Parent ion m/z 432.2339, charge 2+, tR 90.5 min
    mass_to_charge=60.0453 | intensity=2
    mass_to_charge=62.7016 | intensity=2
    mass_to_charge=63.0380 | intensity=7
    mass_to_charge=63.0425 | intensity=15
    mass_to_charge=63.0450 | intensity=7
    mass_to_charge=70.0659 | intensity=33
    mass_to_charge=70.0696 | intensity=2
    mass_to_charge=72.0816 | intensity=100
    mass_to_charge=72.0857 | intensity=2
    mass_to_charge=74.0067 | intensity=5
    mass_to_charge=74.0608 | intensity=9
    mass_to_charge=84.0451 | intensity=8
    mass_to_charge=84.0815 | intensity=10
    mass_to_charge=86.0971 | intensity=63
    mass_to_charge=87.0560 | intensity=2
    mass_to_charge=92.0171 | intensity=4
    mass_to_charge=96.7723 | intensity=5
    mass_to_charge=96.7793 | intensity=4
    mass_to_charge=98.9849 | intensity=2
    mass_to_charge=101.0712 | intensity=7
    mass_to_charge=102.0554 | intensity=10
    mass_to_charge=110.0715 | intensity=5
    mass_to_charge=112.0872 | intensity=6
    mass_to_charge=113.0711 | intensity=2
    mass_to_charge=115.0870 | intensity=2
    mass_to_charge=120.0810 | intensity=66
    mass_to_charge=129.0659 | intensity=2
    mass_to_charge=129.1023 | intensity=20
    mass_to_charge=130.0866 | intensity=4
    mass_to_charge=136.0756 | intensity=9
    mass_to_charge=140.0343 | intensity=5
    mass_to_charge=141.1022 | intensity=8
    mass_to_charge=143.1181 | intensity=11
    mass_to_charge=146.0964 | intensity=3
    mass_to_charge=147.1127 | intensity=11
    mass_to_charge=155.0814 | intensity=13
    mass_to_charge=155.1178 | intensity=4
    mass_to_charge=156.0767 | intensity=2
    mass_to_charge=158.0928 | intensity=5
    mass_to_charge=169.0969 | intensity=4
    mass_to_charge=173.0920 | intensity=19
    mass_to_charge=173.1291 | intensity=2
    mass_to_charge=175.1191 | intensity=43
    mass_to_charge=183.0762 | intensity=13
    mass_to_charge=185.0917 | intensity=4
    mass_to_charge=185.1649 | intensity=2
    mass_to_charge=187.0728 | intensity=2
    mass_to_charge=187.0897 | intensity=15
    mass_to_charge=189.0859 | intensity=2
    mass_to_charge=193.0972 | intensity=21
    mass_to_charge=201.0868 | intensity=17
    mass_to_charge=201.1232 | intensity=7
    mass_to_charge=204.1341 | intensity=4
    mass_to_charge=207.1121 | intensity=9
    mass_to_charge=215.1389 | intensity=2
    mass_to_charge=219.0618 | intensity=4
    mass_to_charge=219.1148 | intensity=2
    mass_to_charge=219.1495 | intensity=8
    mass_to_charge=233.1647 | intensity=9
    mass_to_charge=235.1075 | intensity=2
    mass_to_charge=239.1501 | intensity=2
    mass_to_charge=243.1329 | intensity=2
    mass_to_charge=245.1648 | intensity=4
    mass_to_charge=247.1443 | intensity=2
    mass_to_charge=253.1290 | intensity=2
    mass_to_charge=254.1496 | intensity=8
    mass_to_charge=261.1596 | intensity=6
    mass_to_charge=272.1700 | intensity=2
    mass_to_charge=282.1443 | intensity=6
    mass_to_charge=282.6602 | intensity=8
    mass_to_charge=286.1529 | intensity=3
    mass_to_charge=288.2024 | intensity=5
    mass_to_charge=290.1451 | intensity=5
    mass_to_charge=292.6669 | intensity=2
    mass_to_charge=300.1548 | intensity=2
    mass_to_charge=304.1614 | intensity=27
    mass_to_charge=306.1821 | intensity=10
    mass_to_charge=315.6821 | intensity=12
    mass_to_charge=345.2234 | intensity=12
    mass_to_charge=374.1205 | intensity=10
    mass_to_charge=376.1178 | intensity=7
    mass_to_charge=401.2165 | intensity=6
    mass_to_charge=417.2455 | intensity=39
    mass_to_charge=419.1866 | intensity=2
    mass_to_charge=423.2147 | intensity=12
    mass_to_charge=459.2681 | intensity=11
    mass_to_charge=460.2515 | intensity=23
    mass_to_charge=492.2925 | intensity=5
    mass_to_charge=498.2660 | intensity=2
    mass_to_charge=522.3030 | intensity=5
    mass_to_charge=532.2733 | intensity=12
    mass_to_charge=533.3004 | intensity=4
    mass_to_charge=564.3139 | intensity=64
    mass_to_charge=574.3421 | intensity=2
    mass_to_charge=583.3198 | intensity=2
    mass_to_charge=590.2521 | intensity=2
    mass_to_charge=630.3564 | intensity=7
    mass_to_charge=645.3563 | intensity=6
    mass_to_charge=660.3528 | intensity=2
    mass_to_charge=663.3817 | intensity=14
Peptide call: EAVFIER (confidence 98%)
Mods: none
Chemical formula: C39H62N10O12
Theoretical neutral mass: 862.4549 Da
Intensity explained: 53%
Bond coverage: 5 of 6
Peaks accounted for: Imm-V = 72.0816; Imm-E-H2O = 84.0451; Imm-L/I = 86.0971; a1 = 102.0554; Imm-R-NH3 = 112.0872; Imm-F = 120.0810; y1-NH3 = 158.0928; a2 = 173.0920; y1 = 175.1191; b2-H2O = 183.0762; b2 = 201.0868; internal-IE-CO = 215.1389; internal-VF-CO = 219.1495; internal-FI-CO = 233.1647; internal-IE = 243.1329; internal-VF = 247.1443; internal-FI = 261.1596; b3-H2O = 282.1443; y4(2+) = 282.6602; y2-H2O = 286.1529; b3 = 300.1548; y2 = 304.1614; y3 = 417.2455; y4 = 564.3139; y5 = 663.3817

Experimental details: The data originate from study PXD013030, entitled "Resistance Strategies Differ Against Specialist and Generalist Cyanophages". The sample: organism: Synechococcus; treatment: cyanophage infection. Digestion of the proteins employed trypsin. Spectra from Q Exactive, fragmentation method HCD.